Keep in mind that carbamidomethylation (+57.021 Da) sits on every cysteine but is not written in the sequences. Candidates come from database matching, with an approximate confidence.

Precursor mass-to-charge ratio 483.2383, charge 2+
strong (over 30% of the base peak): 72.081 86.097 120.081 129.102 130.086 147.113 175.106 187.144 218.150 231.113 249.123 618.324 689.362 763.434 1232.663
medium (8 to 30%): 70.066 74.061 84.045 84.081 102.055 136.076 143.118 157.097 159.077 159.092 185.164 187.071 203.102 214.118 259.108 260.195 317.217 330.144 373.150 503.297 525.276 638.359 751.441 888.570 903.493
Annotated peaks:
y1 147.113
y2 218.150
y3 317.217
y4 503.297
y5 618.324
y6 689.362
y1-H2O 129.102
y1-NH3 130.086
b2-H2O 259.108
b3-H2O 330.144
a1 102.055
a2 249.123
int(AD-CO) 159.077
int(AD) 187.071
int(ADW) 373.150
imm(V) 72.081
imm(E-H2O) 84.045
imm(K-NH3) 84.081
imm(F) 120.081
imm(W) 159.092
Possible peptides:
#1 EFADWVAK - 99%
Modified residues: none
Calculated monoisotopic mass: 964.4654 Da
Matched intensity: 53%
Measured neutral mass: 964.462 Da

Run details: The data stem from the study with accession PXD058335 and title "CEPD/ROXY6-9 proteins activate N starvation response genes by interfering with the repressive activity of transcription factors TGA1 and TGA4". The sample material stems from Arabidopsis thaliana. Conditions of this sample: strain: Col-0; material: root; treatment: biotin 150 µM, 1 h; extract: streptavidin pull-down of biotinylated proteins. Digestion: trypsin. Data acquired on Q Exactive HF. Peaks come from MaxQuant's processed lists, in which most multiply charged fragments are given as 1+.